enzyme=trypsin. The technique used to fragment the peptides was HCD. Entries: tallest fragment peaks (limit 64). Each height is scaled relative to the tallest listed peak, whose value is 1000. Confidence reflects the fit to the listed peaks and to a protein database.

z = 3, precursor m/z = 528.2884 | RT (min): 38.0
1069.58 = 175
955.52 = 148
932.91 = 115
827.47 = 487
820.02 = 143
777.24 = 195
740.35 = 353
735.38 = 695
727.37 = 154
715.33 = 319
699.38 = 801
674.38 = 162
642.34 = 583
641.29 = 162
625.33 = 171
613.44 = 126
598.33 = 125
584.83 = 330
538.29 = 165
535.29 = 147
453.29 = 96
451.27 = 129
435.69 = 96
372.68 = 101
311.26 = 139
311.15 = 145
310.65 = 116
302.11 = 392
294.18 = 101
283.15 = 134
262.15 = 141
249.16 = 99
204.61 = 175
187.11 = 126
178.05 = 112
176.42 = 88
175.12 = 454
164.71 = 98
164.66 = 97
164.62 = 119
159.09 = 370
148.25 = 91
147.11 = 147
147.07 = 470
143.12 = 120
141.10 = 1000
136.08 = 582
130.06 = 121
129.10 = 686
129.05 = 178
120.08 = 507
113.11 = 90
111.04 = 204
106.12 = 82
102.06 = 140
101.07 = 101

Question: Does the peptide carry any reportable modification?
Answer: No, none.

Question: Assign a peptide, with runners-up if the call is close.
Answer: IWDVNQKTFYLR
ID confidence: firm
Close rivals: none

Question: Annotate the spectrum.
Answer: 699.38 [y5], 735.38 [y11²⁺], 642.34 [y10²⁺], 136.08 [immonium Y], 120.08 [immonium F], 827.47 [y6], 175.12 [y1], 302.11 [int(WD)], 159.09 [immonium W], 584.83 [y9²⁺], 1069.58 [y8], 955.52 [y7], 535.29 [y8²⁺], 451.27 [y3], 598.33 [y4], 101.07 [immonium Q]